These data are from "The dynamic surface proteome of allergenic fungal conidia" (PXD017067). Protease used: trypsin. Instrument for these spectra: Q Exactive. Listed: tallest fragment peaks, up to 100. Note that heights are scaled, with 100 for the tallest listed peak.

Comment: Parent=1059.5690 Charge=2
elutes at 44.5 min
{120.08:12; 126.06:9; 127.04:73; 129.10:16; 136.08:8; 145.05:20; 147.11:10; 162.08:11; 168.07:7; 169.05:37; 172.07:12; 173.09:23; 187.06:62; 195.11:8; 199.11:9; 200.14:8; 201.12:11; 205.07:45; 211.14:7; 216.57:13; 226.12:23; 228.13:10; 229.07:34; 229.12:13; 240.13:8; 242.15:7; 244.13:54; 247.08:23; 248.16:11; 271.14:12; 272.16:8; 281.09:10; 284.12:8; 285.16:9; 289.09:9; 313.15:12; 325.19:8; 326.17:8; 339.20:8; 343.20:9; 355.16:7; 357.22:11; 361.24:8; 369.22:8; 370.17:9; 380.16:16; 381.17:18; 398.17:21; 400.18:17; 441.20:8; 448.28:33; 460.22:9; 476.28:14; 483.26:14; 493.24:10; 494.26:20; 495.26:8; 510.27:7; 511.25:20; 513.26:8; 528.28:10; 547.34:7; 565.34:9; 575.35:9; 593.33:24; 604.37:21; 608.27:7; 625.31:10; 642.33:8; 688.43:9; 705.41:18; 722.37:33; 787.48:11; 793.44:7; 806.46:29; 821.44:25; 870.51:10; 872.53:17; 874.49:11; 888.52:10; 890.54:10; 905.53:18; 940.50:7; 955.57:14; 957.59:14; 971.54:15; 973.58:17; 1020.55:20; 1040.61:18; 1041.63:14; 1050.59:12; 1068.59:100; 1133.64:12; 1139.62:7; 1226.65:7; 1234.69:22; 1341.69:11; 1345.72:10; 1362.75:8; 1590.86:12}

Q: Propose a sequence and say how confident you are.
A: GSVGNIDLQTLDVTTGVSTIK
Match probability: 0.99

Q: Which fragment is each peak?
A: y1-18 at 129.10, y1 at 147.11, b3-18 at 226.12, b3 at 244.13, VGN internal at 271.14, GNI internal at 285.16, LQT-18 internal at 325.19, LQT internal at 343.20, y3 at 361.24, b5-17 at 398.17, GNID internal at 400.18, y4 at 448.28, b6-18 at 510.27, b6-17 at 511.25, b6 at 528.28, y5 at 547.34, y6 at 604.37, y7 at 705.41, y8 at 806.46, y9 at 905.53, y10 at 1020.55, y11 at 1133.64, y12 at 1234.69, y13-17 at 1345.72, y13 at 1362.75, y15 at 1590.86

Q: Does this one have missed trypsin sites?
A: No site was missed.

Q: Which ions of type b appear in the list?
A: b3 and b6.